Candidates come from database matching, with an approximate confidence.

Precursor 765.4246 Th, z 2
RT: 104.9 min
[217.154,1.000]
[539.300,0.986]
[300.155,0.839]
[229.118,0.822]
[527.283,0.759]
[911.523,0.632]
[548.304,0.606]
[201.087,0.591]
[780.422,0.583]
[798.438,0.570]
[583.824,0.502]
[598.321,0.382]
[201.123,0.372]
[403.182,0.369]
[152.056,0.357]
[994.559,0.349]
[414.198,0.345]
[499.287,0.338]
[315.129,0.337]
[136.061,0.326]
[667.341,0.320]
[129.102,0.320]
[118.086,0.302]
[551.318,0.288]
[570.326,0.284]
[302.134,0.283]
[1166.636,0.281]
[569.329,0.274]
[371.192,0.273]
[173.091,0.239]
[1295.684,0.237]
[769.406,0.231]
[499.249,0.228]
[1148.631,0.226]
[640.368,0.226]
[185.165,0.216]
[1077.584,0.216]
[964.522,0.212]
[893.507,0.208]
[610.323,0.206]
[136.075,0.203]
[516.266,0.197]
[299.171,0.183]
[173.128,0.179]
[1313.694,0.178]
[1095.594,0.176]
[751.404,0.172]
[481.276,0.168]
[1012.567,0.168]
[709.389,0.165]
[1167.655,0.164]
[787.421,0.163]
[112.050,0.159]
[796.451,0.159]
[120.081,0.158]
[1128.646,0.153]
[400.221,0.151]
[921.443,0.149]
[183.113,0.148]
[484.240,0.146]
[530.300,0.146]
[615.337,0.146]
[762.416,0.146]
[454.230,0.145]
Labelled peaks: 118.086 [y1], 173.091 [internal TA], 201.087 [internal AE], 201.123 [a2], 217.154 [y2], 229.118 [b2], 299.171 [internal AAGV], 300.155 [b3], 302.134 [internal TAE], 315.129 [internal DAAG], 371.192 [b4], 403.182 [internal TTAE], 499.287 [a6], 527.283 [b6], 570.326 [a7], 598.321 [b7], 667.341 [b8-H2O], 780.422 [b9-H2O], 798.438 [b9], 893.507 [b10-H2O], 911.523 [b10], 994.559 [b11-H2O], 1012.567 [b11], 1095.594 [b12-H2O], 1166.636 [b13-H2O], 1295.684 [b14-H2O], 1313.694 [b14]
Candidate peptides: {"LDAAGVASLLTTAEVV": "99%"}
Precursor mass error: -0.1 ppm
Intensity explained: 55%
Bonds covered: 10 of 15
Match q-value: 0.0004
Protein: 60 kDa heat shock protein, mitochondrial (HSPD1, P10809)
Species: Homo sapiens
Measured neutral mass: 1528.835 Da
Order taken from the database: L1-D2, G5-V6, S8-L9, T12-E14

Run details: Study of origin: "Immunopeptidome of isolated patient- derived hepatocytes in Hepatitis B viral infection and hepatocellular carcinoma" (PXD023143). The specimen is from Homo sapiens. Sample details: extract: HLA-I bound peptides (immunoprecipitation). No protease digestion was performed before the peptides were measured. Measured on Orbitrap Fusion Lumos (HCD).